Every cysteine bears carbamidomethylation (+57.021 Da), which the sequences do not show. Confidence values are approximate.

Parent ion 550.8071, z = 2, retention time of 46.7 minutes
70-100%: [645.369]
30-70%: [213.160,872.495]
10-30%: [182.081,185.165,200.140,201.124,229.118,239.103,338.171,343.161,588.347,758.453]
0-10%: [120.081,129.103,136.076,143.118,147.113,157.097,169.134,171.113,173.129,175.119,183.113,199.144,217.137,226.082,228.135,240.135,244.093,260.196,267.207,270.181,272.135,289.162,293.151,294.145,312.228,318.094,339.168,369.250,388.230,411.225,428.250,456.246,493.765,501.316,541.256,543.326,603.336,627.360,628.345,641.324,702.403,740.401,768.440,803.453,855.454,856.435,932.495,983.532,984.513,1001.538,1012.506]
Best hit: VENIGSLVNR - secure, 99%
Calculated monoisotopic mass: 1099.5986 Da | Matched intensity: 71% | Bonds covered: 9 of 9 | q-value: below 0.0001 | Residues whose order the peaks leave open: none
Assigned peaks: 175.119 (y1) | 185.165 (int LV-CO) | 200.140 (int NI-CO) | 201.124 (a2) | 213.160 (int LV) | 226.082 (int EN-H2O) | 228.135 (int NI) | 229.118 (b2) | 244.093 (int EN) | 272.135 (y2-NH3) | 289.162 (y2) | 343.161 (b3) | 388.230 (y3) | 428.250 (a4) | 456.246 (b4) | 501.316 (y4) | 588.347 (y5) | 627.360 (y6-H2O) | 628.345 (y6-NH3) | 645.369 (y6) | 758.453 (y7) | 872.495 (y8) | 983.532 (y9-H2O) | 984.513 (y9-NH3) | 1001.538 (y9)
Further peaks fit a co-eluting peptide: AVETVVDEIK, charge 2, m/z 551.80; its peaks: 147.113 (y1) | 171.113 (b2) | 260.196 (y2) | 603.336 (y5) | 702.403 (y6) | 803.453 (y7) | 932.495 (y8)

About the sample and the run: Taxon: Moorella thermoacetica ATCC 39073. For digestion, trypsin was used. Peptides were fragmented with HCD and the spectra were recorded on Orbitrap Fusion Lumos.